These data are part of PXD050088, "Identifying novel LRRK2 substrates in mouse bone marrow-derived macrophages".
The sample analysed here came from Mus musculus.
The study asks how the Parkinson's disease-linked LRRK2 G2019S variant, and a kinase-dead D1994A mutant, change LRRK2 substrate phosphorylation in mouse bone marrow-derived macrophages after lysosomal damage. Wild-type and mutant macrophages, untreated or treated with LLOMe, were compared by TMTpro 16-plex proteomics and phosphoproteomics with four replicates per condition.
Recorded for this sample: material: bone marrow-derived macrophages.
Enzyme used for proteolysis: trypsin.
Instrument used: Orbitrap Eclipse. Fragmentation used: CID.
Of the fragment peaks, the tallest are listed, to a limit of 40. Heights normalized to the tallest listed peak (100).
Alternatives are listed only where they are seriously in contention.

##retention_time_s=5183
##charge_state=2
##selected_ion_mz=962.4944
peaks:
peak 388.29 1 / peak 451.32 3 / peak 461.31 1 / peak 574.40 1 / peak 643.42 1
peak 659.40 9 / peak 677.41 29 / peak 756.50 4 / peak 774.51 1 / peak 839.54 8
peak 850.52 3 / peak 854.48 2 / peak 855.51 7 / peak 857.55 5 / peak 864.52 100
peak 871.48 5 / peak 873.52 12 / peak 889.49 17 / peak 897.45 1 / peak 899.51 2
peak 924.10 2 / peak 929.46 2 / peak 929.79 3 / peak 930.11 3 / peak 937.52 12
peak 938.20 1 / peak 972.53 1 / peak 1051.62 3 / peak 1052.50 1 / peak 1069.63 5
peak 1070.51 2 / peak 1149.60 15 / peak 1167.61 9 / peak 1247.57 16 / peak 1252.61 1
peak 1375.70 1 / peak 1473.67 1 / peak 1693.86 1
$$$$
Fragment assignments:
y3	677.41
y5	889.49
b7	1247.57
b7-H3PO4	1149.60
b5-H3PO4	937.52
y3-H2O	659.40
y5-H2O	871.48
b4-H3PO4	756.50
y1	451.32
y6	1070.51
b4	854.48
y6-H3PO4	972.53
b9	1473.67
y6-H2O	1052.50
b9-H3PO4	1375.70
b3-H3PO4	643.42
y8-H3PO4	1252.61
b1	461.31
b2	574.40
Assignment: [TMTpro]-RLS[Phospho]LT[Phospho]PDPEK[TMTpro] [secure]
PTMs: a TMTpro tag on the N-terminus, phosphorylation on S3, phosphorylation on T5 and a TMTpro tag on K10
Calculated mass: 1922.9765 Da
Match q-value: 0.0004
Species: Mus musculus
Measured neutral mass: 1922.974 Da